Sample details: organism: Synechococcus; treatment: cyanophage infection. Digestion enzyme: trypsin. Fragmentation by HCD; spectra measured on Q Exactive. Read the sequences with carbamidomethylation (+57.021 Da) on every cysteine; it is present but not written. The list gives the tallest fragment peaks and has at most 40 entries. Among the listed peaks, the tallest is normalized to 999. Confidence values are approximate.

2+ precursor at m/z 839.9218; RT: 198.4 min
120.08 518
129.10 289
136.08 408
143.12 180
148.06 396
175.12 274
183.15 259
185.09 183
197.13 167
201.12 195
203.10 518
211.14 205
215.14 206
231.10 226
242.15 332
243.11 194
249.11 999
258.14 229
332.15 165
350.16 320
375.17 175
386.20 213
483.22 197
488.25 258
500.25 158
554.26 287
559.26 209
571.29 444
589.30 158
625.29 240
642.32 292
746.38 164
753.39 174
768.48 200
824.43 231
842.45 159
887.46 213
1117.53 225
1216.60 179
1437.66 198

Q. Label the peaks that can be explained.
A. 148.06 -> y1, 249.11 -> y2, 350.16 -> y3, 258.14 -> b3, 386.20 -> b4, 500.25 -> b5, 571.29 -> b6, 642.32 -> b7, 842.45 -> b9, 1117.53 -> b12, 1216.60 -> b13, 231.10 -> y2-H2O, 332.15 -> y3-H2O, 483.22 -> b5-NH3, 554.26 -> b6-NH3, 625.29 -> b7-NH3, 824.43 -> b9-H2O, 185.09 -> int(TT-H2O), 197.13 -> int(LT-H2O), 201.12 -> int(SI), 203.10 -> int(TT), 215.14 -> int(LT), 242.15 -> int(LQ), 243.11 -> int(QN), 375.17 -> int(AGM[Oxidation]V)

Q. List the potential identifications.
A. {"SGLQNAASIAGM[Oxidation]VLTTE": 0.99}

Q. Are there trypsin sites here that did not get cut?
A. No missed cleavages.

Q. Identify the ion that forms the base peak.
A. m/z 249.11: y2, the last 2 residues (TE), charge 1+.

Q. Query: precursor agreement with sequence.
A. Theoretical m/z = 839.9195, thus error = +2.8 ppm.

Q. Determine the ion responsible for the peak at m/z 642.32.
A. The peak at m/z 642.32 is b7: the first 7 residues (SGLQNAA), charge 1+.